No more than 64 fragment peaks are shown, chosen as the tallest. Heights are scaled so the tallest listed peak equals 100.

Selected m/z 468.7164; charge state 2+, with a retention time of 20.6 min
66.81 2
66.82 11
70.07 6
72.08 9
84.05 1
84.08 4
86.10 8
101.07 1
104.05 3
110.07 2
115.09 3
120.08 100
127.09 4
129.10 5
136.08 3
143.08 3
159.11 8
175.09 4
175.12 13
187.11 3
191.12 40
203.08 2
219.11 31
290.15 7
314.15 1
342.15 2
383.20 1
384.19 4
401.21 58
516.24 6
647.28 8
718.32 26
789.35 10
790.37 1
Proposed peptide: FAAMDPER
Confidence in the match: near certain
Calculated mass: 935.4171 Da | Explained intensity: 84% | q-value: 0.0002 | Source protein: General stress protein GsiB (CCNA_01236, A0A0H3C7G4) | Protein positions: 23-30 | Neutral mass: 935.418 Da | Cleavage: one end was not made by the enzyme | Order not shown by the fragments: P6-E7
Fragment annotation:
66.81 2 ?
66.82 11 ?
70.07 6 imm P
72.08 9 ?
84.05 1 imm E-H2O
84.08 4 ?
86.10 8 ?
101.07 1 ?
104.05 3 imm M
110.07 2 ?
115.09 3 internal-AA-CO
120.08 100 imm F
127.09 4 ?
129.10 5 ?
136.08 3 ?
143.08 3 internal-AA
159.11 8 ?
175.09 4 internal-AM-CO
175.12 13 y1
187.11 3 ?
191.12 40 a2
203.08 2 internal-AM
219.11 31 b2
290.15 7 b3
314.15 1 ?
342.15 2 ?
383.20 1 y3-H2O
384.19 4 y3-NH3
401.21 58 y3
516.24 6 y4
647.28 8 y5
718.32 26 y6
789.35 10 y7
790.37 1 ?

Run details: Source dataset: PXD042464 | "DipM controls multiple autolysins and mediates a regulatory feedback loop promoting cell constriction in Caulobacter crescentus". The sample material stems from Caulobacter vibrioides. Sample conditions: strain: NA1000 derivative; material: cells; extract: anti-FLAG co-immunoprecipitation after formaldehyde crosslinking. Digestion of the proteins employed trypsin. Measured on Q Exactive Plus (HCD).